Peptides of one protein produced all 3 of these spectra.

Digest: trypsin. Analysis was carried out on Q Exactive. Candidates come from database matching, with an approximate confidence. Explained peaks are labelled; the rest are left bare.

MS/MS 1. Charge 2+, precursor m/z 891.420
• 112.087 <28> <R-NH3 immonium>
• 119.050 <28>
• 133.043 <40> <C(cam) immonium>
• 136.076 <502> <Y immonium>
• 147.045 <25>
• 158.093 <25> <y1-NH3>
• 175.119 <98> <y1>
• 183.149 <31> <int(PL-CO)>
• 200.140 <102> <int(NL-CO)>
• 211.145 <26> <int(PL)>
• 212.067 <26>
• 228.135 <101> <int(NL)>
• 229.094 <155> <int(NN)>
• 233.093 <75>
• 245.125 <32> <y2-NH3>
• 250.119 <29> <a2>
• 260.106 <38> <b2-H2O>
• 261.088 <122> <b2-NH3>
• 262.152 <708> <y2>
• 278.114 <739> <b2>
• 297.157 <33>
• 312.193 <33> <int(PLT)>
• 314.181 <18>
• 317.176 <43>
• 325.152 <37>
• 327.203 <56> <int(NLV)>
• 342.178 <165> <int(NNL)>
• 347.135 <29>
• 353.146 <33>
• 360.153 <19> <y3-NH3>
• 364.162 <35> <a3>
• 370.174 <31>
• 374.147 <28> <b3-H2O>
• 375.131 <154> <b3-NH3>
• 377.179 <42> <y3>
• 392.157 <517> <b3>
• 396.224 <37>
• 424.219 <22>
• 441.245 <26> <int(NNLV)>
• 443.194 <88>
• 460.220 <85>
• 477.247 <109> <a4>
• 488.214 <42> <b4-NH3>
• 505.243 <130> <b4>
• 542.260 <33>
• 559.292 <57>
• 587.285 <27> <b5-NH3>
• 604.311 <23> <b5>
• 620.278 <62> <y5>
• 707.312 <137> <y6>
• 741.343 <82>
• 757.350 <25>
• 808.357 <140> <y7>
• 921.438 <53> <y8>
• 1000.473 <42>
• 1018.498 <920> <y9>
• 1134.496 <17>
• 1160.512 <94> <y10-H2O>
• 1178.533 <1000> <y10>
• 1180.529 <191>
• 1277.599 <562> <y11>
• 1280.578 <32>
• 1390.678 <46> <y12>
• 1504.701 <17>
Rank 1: YNNLVC(cam)PLTSGWDSR - 0.99

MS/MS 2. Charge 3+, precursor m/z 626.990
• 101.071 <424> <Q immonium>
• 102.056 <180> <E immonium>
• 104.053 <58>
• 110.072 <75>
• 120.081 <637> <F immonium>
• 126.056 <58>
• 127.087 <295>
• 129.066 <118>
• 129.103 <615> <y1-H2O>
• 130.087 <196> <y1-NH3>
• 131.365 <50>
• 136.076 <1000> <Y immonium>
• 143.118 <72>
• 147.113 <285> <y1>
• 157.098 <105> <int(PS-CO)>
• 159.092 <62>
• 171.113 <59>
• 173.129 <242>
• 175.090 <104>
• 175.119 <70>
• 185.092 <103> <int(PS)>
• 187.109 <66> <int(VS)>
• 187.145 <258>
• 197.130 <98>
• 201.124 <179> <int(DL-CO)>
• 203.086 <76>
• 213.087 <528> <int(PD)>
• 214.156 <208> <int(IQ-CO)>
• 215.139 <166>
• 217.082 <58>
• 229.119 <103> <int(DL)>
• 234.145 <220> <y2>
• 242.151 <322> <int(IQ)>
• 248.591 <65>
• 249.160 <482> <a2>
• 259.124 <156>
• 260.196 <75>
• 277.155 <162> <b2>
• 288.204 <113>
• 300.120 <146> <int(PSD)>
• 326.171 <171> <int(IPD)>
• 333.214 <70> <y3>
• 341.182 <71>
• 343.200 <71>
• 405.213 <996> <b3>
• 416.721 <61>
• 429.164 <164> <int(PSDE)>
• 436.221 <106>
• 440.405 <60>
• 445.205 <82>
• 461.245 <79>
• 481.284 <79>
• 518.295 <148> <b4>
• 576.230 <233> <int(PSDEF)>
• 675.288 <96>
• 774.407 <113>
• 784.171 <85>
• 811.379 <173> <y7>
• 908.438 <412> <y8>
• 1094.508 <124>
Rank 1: YIQIPDLQPSDEFVSK - 0.99

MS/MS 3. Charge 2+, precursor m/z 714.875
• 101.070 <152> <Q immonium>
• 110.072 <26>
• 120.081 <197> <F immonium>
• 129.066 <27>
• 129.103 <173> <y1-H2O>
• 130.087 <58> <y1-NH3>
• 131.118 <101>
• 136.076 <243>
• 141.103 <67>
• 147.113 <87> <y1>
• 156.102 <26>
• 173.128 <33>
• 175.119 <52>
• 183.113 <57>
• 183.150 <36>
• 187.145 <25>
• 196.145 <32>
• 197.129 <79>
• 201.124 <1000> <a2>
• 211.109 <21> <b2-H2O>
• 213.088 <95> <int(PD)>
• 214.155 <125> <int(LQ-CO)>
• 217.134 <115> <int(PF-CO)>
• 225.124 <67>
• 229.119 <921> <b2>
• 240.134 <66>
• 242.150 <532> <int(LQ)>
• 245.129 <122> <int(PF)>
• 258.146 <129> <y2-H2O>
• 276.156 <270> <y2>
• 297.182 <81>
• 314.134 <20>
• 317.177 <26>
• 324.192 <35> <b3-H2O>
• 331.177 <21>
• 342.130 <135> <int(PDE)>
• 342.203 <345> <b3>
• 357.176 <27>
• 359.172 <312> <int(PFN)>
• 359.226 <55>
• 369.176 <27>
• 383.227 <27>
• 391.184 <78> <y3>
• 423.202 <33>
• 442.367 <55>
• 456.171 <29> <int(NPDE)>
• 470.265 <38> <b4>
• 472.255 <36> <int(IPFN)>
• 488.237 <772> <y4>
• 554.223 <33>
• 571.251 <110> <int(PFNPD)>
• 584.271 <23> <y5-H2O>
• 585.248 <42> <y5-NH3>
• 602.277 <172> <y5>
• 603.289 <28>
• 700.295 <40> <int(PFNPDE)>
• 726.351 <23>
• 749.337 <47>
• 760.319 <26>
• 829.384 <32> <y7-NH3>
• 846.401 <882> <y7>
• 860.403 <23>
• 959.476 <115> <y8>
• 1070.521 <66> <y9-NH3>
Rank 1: DLLQIPFNPDEK - 0.99

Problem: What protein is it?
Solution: Asparagine synthetase domain-containing protein (FUT82_08570, A0A0B7GPN4, Treponema phagedenis).

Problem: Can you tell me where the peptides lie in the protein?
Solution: YNNLVCPLTSGWDSR (225-239), YIQIPDLQPSDEFVSK (283-298), DLLQIPFNPDEK (452-463).

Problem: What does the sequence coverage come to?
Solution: Coverage = 43/498 residues = 9%.